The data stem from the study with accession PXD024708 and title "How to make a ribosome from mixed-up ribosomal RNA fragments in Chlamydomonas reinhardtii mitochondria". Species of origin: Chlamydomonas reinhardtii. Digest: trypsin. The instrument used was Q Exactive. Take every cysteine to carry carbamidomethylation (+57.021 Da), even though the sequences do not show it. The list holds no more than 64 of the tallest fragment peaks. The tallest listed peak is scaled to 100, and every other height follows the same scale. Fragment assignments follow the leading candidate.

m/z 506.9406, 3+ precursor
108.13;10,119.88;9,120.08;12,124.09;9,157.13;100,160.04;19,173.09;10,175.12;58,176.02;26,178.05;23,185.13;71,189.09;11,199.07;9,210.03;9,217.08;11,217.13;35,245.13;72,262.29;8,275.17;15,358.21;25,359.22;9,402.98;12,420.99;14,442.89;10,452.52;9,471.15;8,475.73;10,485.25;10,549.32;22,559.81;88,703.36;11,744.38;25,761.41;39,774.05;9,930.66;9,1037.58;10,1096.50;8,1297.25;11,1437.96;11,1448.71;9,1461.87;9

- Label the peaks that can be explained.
  120.08 F immonium | 157.13 a2+ | 173.09 int(AT) | 175.12 y1+ | 185.13 b2+ | 189.09 int(TD-CO) | 199.07 int(TD-H2O) | 217.08 int(TD) | 217.13 int(PF-CO) | 245.13 int(PF) | 275.17 y4++ | 358.21 int(PFL) | 549.32 y4+ | 559.81 y9++ | 703.36 y12++ | 744.38 y6-NH3+ | 761.41 y6+

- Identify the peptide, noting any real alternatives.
  LATDPFLPDAFRR (firm)

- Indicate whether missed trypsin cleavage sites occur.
  1, C-terminal to R12.

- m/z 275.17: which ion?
  The annotation at m/z 275.17 is y4++, which stands for the last 4 residues (AFRR), charge 2+.